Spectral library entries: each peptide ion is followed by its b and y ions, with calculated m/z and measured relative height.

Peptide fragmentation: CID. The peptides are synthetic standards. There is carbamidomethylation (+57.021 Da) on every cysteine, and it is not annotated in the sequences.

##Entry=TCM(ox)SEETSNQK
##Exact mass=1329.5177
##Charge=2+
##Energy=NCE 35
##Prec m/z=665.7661
mz, height, assignment
262.086, 39, b2
389.214, 20, y3
409.121, 34, b3
418.193, 12, y7 2+
476.246, 47, y4
577.294, 67, y5
615.242, 81, y10 2+
625.196, 8, b5
706.337, 50, y6
754.238, 7, b6
922.411, 54, y8
942.318, 11, b8
1056.361, 15, b9
1069.447, 100, y9
1184.419, 16, b10
//

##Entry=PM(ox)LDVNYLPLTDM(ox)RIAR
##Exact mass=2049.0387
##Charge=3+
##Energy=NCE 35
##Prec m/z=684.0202
mz, height, assignment
245.095, 10, b2
246.156, 2, y2
258.174, 1, y4 2+
331.692, 12, y5 2+
358.180, 5, b3
359.240, 2, y3
389.205, 1, y6 2+
439.729, 1, y7 2+
473.206, 6, b4
496.271, 1, y8 2+
515.341, 1, y4
544.798, 10, y9 2+
572.275, 3, b5
601.340, 6, y10 2+
739.893, 24, y12 2+
777.404, 1, y6
789.427, 32, y13 2+
846.941, 38, y14 2+
849.381, 3, b7
878.451, 1, y7
902.952, 3, b15 2+
903.483, 100, y15 2+
938.471, 1, b16 2+
962.465, 2, b8
977.000, 15, y16 2+
991.535, 1, y8
1088.588, 1, y9
1172.602, 1, b10
1201.672, 1, y10
1273.650, 1, b11
1388.677, 3, b12
1478.778, 1, y12
1805.958, 1, y15
//

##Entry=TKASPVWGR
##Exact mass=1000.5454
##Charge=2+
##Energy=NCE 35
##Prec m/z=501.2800
mz, height, assignment
175.119, 1, y1
194.613, 1, b4 2+
230.150, 24, b2
232.140, 3, y2
243.140, 1, b5 2+
259.148, 1, y4 2+
301.187, 10, b3
307.674, 1, y5 2+
351.190, 1, y6 2+
385.713, 1, b7 2+
386.709, 1, y7 2+
388.219, 16, b4
414.224, 1, b8 2+
418.220, 5, y3
450.756, 23, y8 2+
485.272, 2, b5
517.288, 2, y4
584.340, 2, b6
614.341, 38, y5
701.373, 40, y6
770.420, 1, b7
772.410, 100, y7
827.441, 1, b8
900.505, 3, y8
//

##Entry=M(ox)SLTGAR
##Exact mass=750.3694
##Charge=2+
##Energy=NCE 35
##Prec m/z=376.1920
mz, height, assignment
175.119, 47, y1
235.075, 50, b2
246.156, 14, y2
259.158, 5, y5 2+
303.178, 56, y3
348.159, 71, b3
404.225, 100, y4
449.206, 17, b4
506.228, 17, b5
517.309, 60, y5
577.265, 6, b6
604.341, 22, y6
//

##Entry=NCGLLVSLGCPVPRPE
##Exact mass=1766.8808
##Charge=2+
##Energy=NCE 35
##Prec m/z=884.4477
mz, height, assignment
275.081, 2, b2
332.102, 5, b3
401.214, 3, y3
445.186, 7, b4
456.224, 1, y8 2+
498.267, 100, y4
556.282, 1, y10 2+
558.270, 8, b5
597.336, 3, y5
657.339, 18, b6
662.358, 1, y12 2+
694.388, 48, y6
718.900, 1, y13 2+
744.371, 6, b7
747.411, 1, y14 2+
762.395, 9, b14 2+
810.921, 4, b15 2+
827.426, 3, y15 2+
854.419, 32, y7
857.455, 14, b8
911.440, 67, y8
914.476, 8, b9
1024.524, 17, y9
1074.507, 24, b10
1111.556, 72, y10
1171.560, 1, b11
1210.625, 25, y11
1270.628, 82, b12
1323.709, 15, y12
1367.681, 1, b13
1436.793, 1, y13
1493.814, 7, y14
1523.782, 6, b14
//

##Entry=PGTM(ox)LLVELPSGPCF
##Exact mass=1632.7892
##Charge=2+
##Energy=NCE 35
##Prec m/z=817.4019
mz, height, assignment
256.129, 1, b3
326.117, 1, y2
403.165, 1, b4
423.170, 3, y3
480.191, 3, y4
516.249, 2, b5
567.223, 1, y5
629.333, 17, b6
664.276, 100, y6
728.401, 31, b7
777.360, 39, y7
857.444, 35, b8
906.403, 29, y8
970.528, 94, b9
1005.471, 17, y9
1067.581, 1, b10
1118.555, 3, y10
1154.613, 4, b11
1211.634, 3, b12
1231.639, 1, y11
1308.687, 1, b13
1378.675, 1, y12
1468.717, 1, b14
1536.744, 1, y14
//

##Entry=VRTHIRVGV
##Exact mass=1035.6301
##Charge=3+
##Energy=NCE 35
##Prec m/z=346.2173
mz, height, assignment
118.086, 6, y1
175.108, 7, y2
179.116, 1, b3 2+
247.645, 58, b4 2+
256.177, 7, b2
272.184, 15, y5 2+
274.176, 9, y3
304.187, 9, b5 2+
340.714, 50, y6 2+
357.224, 4, b3
382.238, 50, b6 2+
391.238, 10, y7 2+
430.277, 83, y4
460.283, 100, b8 2+
469.288, 84, y8 2+
494.283, 70, b4
543.361, 97, y5
607.367, 2, b5
680.420, 1, y6
763.469, 1, b6
781.468, 1, y7
//

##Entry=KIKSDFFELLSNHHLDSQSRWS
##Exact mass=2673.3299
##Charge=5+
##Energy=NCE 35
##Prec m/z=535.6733
mz, height, assignment
153.109, 1, b4 3+
191.452, 1, b5 3+
229.160, 4, b4 2+
240.474, 2, b6 3+
242.186, 10, b2
268.135, 4, y4 2+
286.674, 19, b5 2+
292.129, 9, y2
332.164, 9, y5 2+
332.511, 9, b8 3+
360.208, 8, b6 2+
370.206, 6, b9 3+
370.281, 6, b3
372.512, 4, y9 3+
375.680, 18, y6 2+
407.901, 4, b10 3+
418.199, 5, y10 3+
433.194, 3, y7 2+
433.742, 10, b7 2+
436.911, 7, b11 3+
448.230, 44, y3
485.224, 33, y12 3+
489.736, 42, y8 2+
498.263, 47, b8 2+
520.612, 64, b13 3+
535.262, 2, y4
554.805, 98, b9 2+
558.265, 3, y9 2+
560.613, 53, y14 3+
566.298, 21, b14 3+
572.340, 10, b5
603.627, 30, y15 3+
603.993, 30, b15 3+
611.348, 19, b10 2+
626.794, 17, y10 2+
642.335, 91, b16 3+
652.650, 33, y16 3+
654.864, 13, b11 2+
663.321, 24, y5
671.346, 58, b17 3+
683.816, 27, y11 2+
701.673, 53, y17 3+
727.332, 100, y12 2+
740.015, 9, y18 3+
750.353, 62, y6
780.414, 8, b13 2+
783.874, 21, y13 2+
795.077, 1, b20 3+
840.416, 11, y14 2+
848.944, 10, b14 2+
849.419, 7, y21 3+
865.380, 8, y7
866.477, 6, b7
904.937, 6, y15 2+
905.486, 4, b15 2+
978.464, 5, y8
978.472, 5, y16 2+
995.520, 5, b8
1006.515, 2, b17 2+
1070.545, 1, b18 2+
1108.604, 1, b9
1109.519, 2, y18 2+
1115.523, 3, y9
//

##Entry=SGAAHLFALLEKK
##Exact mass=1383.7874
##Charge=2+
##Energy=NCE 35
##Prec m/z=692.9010
mz, height, assignment
216.098, 5, b3
269.143, 3, b6 2+
275.208, 27, y2
287.135, 8, b4
351.231, 3, y6 2+
378.195, 5, b8 2+
404.250, 14, y3
424.194, 31, b5
481.308, 5, y8 2+
491.279, 6, b10 2+
517.334, 32, y4
537.278, 63, b6
549.837, 38, y9 2+
585.356, 22, y10 2+
619.848, 8, b12 2+
620.874, 17, y11 2+
630.419, 22, y5
649.385, 29, y12 2+
684.346, 86, b7
701.456, 18, y6
755.383, 22, b8
848.524, 100, y7
868.468, 64, b9
961.608, 80, y8
981.552, 54, b10
1098.667, 35, y9
1110.594, 100, b11
1169.704, 4, y10
1238.689, 20, b12
1240.741, 4, y11
//